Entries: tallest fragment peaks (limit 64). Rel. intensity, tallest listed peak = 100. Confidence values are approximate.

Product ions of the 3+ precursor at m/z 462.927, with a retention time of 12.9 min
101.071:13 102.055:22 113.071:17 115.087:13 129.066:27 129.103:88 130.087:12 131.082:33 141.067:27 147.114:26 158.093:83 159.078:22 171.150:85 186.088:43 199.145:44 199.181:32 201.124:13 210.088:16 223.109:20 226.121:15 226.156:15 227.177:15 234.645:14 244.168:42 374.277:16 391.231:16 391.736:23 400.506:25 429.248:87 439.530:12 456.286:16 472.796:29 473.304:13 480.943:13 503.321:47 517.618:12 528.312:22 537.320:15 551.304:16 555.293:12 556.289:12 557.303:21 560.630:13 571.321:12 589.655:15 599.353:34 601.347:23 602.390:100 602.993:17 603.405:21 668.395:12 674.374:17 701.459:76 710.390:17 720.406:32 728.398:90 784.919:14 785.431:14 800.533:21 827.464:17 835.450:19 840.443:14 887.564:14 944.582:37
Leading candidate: NAGAEGSVVVEKVK
Certainty: 0.99
Modifications: none; Molecular formula: C59H103N17O21; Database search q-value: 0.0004; From protein: Chaperonin GroEL (groEL, A0A1M6E6S5)
Peak labels:
102.055 imm. E
129.103 y1-H2O
130.087 y1-NH3
147.114 y1
158.093 a2
186.088 b2
374.277 y3
456.286 VVEK internal
472.796 y9(2+)
503.321 y4
528.312 y10-H2O(2+)
537.320 y10(2+)
601.347 y12(2+)
602.390 y5
701.459 y6
800.533 y7
887.564 y8
944.582 y9

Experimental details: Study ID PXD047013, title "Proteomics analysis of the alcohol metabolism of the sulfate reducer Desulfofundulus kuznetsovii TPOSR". The sample analysed here came from Desulfofundulus sp. TPOSR. Sample conditions: strain: TPOSR (DSM 110707); genome: GCF_011393055.1; material: cells; treatment: methanol (20 mM) as electron donor; time: mid-exponential phase. The proteins had been digested by trypsin. Instrument: Orbitrap Exploris 480, HCD.